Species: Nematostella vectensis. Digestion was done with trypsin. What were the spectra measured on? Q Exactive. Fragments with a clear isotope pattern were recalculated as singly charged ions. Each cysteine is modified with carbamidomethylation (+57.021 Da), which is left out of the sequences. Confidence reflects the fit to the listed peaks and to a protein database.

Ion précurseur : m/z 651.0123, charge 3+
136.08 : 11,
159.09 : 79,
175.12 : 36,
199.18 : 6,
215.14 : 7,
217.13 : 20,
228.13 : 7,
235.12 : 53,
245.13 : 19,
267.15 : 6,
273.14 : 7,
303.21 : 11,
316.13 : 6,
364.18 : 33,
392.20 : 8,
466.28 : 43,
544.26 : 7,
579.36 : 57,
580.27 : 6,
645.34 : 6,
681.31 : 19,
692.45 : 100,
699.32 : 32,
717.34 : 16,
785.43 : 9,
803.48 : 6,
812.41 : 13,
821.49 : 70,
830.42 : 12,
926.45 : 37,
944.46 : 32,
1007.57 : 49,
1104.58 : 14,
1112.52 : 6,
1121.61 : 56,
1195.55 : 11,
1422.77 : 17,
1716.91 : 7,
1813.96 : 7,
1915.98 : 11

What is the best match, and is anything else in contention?
HPFFSTINWELLYKR
Probability correct: 0.99
Other candidates: none in contention

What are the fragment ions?
692.45 = y5+ | 159.09 = immonium W | 821.49 = y6+ | 579.36 = y4+ | 1121.61 = y8+ | 235.12 = b2+ | 1007.57 = y7+ | 466.28 = y3+ | 926.45 = b8-H2O+ | 175.12 = y1+ | 364.18 = b3-H2O+ | 699.32 = b6-H2O+ | 944.46 = b8+ | 217.13 = int. PF-CO | 245.13 = int. PF | 1422.77 = y11+ | 717.34 = b6+ | 1104.58 = y8-NH3+ | 812.41 = b7-H2O+ | 830.42 = b7+ | 136.08 = immonium Y | 303.21 = y2+ | 392.20 = int. PFF | 1716.91 = y13+ | 215.14 = int. TI | 1813.96 = y14+ | 228.13 = int. IN | 316.13 = int. WE | 803.48 = y6-H2O+

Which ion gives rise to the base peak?
It is y5+ at m/z 692.45: the last 5 residues (LLYKR), charge 1+.